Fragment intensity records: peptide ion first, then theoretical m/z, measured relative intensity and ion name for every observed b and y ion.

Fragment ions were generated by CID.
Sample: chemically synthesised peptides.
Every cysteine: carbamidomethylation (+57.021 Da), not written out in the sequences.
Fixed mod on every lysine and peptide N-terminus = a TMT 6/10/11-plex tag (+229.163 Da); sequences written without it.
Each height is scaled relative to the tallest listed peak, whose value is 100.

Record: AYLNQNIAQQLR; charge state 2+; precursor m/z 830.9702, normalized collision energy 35
288.203 5 y2
301.207 48 b1
364.724 2 y6++
416.262 9 y3
464.271 86 b2
485.775 5 y8++
542.797 3 y9++
544.320 20 y4
577.355 61 b3
599.339 6 y10++
615.357 62 y5
691.398 47 b4
728.441 29 y6
819.456 20 b5
842.484 29 y7
933.499 61 b6
970.543 39 y8
1046.583 70 b7
1084.586 100 y9
1117.620 41 b8
1197.670 65 y10
1245.679 27 b9
1360.733 62 y11
1373.737 12 b10
1486.822 20 b11

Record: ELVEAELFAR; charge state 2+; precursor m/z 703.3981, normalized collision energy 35
246.156 2 y2
359.213 48 b1
393.224 5 y3
472.297 50 b2
506.309 88 y4
571.365 55 b3
635.351 7 y5
706.388 4 y6
771.445 24 b5
835.431 38 y7
900.488 100 b6
934.499 40 y8
1013.572 41 b7
1047.583 50 y9
1160.640 19 b8
1231.677 15 b9

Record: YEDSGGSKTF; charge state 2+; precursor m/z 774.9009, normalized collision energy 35
393.234 11 b1
522.276 16 b2
578.788 3 y9++
624.392 5 y3
637.303 100 b3
641.838 17 b8++
692.361 45 b9++
711.424 30 y4
724.335 45 b4
768.445 4 y5
781.357 2 b5
825.467 11 y6
838.378 5 b6
912.499 95 y7
925.410 4 b7
1027.526 17 y8
1156.568 13 y9

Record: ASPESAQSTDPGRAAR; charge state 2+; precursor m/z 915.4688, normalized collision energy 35
301.207 1 b1
608.805 6 y12++
614.335 5 b4
627.369 82 y6
701.367 1 b5
828.413 2 b15++
843.443 2 y8
900.462 3 b7
1203.569 100 b10
1216.603 2 y12
1655.819 2 b15

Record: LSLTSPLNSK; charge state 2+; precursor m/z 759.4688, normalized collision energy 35
343.254 29 b1
376.276 33 y1
394.247 2 y5++
430.286 35 b2
463.308 23 y2
543.370 38 b3
544.829 7 y8++
577.351 22 y3
588.345 2 y9++
644.418 52 b4
690.435 7 y4
731.450 68 b5
787.488 100 y5
828.503 1 b6
874.520 58 y6
941.587 12 b7
975.567 61 y7
1055.630 13 b8
1088.651 21 y8
1142.662 19 b9
1175.683 62 y9

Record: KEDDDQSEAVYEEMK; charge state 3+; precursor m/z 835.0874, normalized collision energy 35
358.739 1 b2++
376.276 9 y1
416.252 15 b3++
473.766 17 b4++
507.316 14 y2
531.279 42 b5++
587.428 1 b1
595.309 7 b6++
636.359 18 y3
638.825 5 b7++
703.346 42 b8++
716.471 2 b2
738.865 100 b9++
765.401 27 y4
779.369 6 y11++
788.399 80 b10++
869.930 23 b11++
928.465 50 y5
934.452 21 b12++
946.525 2 b4
998.973 23 b13++
1027.533 14 y6
1061.552 4 b5
1064.493 6 b14++
1098.570 10 y7
1189.610 2 b6
1227.613 3 y8
1314.645 2 y9
1405.685 1 b8
1442.703 4 y10
1476.722 2 b9
1557.730 2 y11
1575.790 2 b10
1672.757 1 y12